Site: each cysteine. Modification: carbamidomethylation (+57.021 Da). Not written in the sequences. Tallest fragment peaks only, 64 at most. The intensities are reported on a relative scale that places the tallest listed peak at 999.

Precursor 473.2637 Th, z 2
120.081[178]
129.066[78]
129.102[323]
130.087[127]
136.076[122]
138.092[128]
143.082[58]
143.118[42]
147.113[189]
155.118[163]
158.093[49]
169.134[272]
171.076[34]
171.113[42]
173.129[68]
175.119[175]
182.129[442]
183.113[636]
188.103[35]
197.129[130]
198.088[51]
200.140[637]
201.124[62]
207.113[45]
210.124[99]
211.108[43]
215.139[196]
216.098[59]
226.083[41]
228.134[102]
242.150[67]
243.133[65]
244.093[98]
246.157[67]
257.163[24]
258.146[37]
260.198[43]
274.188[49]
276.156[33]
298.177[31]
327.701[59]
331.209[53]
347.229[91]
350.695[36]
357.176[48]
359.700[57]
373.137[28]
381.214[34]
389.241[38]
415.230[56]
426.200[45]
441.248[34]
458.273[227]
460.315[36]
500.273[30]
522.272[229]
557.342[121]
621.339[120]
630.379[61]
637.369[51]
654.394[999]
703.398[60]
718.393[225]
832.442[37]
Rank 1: QVPVTM(+15.99)VR
Probability correct: 0.99
Modified residues: oxidation on M6
Formula: C40H72N12O12S
Theoretical neutral mass: 944.5113 Da
Error: +1.6 ppm
Explained intensity: 41%
Neutral mass: 944.513 Da
Ion assignments:
m/z 175.119: y1
m/z 274.188: y2
m/z 522.272: y4
m/z 621.339: y5
m/z 718.393: y6
m/z 359.700: y6(2+)
m/z 228.134: b2
m/z 158.093: y1-NH3
m/z 257.163: y2-NH3
m/z 458.273: y4-CH4SO
m/z 557.342: y5-CH4SO
m/z 654.394: y6-CH4SO
m/z 327.701: y6-CH4SO(2+)
m/z 350.695: y6-H2O(2+)
m/z 210.124: b2-H2O
m/z 211.108: b2-NH3
m/z 200.140: a2
m/z 298.177: internal PVT

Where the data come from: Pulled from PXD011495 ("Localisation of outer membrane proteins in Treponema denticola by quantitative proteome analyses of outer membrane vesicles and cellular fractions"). Sample species: Treponema denticola ATCC 35405. Sample conditions: strain: ATCC 35405. The proteins underwent trypsin digestion. Fragmentation was carried out by HCD, with Q Exactive as the instrument.